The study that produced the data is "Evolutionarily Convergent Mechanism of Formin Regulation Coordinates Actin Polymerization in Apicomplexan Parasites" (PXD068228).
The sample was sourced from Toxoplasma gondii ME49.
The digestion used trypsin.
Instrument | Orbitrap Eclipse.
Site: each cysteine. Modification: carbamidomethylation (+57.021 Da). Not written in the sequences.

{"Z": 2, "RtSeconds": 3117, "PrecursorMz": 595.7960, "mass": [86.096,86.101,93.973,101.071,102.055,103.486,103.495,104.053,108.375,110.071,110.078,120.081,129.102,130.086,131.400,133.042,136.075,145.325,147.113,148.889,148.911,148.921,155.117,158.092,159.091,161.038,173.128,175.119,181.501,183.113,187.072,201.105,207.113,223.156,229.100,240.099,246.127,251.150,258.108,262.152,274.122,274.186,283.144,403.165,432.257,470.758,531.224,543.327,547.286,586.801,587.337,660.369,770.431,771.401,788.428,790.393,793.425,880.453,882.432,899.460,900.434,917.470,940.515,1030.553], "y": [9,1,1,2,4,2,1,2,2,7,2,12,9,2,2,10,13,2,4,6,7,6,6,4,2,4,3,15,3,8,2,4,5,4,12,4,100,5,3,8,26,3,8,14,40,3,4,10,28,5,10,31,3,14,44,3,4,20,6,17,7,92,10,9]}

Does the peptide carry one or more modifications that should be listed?
No, none.

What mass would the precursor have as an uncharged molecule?
A neutral mass of 1189.577 Da follows from (m/z − 1.00728) × 2.

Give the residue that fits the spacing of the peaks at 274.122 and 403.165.
A difference of 129.043 is observed; it matches glutamate (E), residue mass 129.043.

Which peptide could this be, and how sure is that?
  CLEQLDGLSR 0.99

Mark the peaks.
175.119 = y1 | 262.152 = y2 | 432.257 = y4 | 547.286 = y5 | 660.369 = y6 | 788.428 = y7 | 917.470 = y8 | 1030.553 = y9 | 274.122 = b2 | 403.165 = b3 | 531.224 = b4 | 158.092 = y1-17 | 771.401 = y7-17 | 899.460 = y8-18 | 133.042 = a1 | 246.127 = a2 | 240.099 = int EQ-18 | 258.108 = int EQ | 86.096 = imm L/I | 101.071 = imm Q | 102.055 = imm E

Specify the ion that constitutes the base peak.
It is a2 at m/z 246.127: the first 2 residues (CL), charge 1+, minus CO.

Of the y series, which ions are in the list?
y1, y2, y4, y5, y6, y7, y8 and y9.